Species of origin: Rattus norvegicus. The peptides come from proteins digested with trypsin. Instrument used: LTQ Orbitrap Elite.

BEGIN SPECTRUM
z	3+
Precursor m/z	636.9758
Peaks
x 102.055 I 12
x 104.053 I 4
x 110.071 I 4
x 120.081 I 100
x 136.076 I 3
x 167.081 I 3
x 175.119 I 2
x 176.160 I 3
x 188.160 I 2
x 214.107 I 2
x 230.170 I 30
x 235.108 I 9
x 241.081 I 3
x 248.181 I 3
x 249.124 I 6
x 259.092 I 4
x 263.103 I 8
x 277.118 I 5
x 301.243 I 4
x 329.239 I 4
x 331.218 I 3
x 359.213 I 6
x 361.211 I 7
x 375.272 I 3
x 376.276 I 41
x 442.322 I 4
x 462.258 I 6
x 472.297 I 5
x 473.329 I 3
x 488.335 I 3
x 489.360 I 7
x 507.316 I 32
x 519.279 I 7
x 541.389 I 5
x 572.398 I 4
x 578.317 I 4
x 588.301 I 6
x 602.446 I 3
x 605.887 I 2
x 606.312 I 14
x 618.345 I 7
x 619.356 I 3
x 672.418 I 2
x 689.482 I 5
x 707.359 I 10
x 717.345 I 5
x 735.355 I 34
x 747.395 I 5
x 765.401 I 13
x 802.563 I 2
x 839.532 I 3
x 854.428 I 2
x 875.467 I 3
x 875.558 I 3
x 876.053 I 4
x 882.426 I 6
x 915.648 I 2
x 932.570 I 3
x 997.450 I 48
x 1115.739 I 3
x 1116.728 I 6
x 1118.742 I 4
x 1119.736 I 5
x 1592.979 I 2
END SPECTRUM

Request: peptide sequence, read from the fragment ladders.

The precursor ion at m/z 636.9758 carries charge 3+, so its neutral mass is 1907.906 Da.

y series (read from the C-terminus; start 19.018, water plus a proton):
y1 376.276: +357.258 = K(+229.16)
y2 507.316: +131.040 = M
y4 765.401: +258.085 = a mass that would fit E + E
Last y ion to whole peptide (MH+): 1143.51 = an unassigned stretch

b ions read from the N-terminal end; the starting point is a proton (1.007):
b1 361.211: +360.204 = M with the terminal +229.16
b2 462.258: +101.047 = T
b3 519.279: +57.021 = G
b4 606.312: +87.033 = S
b5 735.355: +129.043 = E
b6 882.426: +147.071 = F
b7 997.450: +115.024 = D

Across the two ladders, b 997.450 to the complement of y 765.401: 147.07 = F

What the steps support is [+229.1629]-MTGSEFDF[258.085]MK[+229.1629]; they leave the rest open.

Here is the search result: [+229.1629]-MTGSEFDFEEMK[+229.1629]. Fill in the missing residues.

EE weighs 258.085, for the gap of 258.085.
The whole peptide comes to 1907.905 Da, against 1907.906 measured.

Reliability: high
Interpreted peaks:
376.28  y1
507.32  y2
765.40  y4
361.21  b1
462.26  b2
519.28  b3
606.31  b4
735.36  b5
882.43  b6
997.45  b7
618.35  y3-H2O
747.40  y4-H2O
588.30  b4-H2O
717.35  b5-H2O
578.32  a4
707.36  a5
854.43  a6
235.11  int. FD-CO
241.08  int. EE-H2O
249.12  int. EF-CO
259.09  int. EE
263.10  int. FD
277.12  int. EF
102.06  Imm-E
104.05  Imm-M
120.08  Imm-F
230.17  tag ion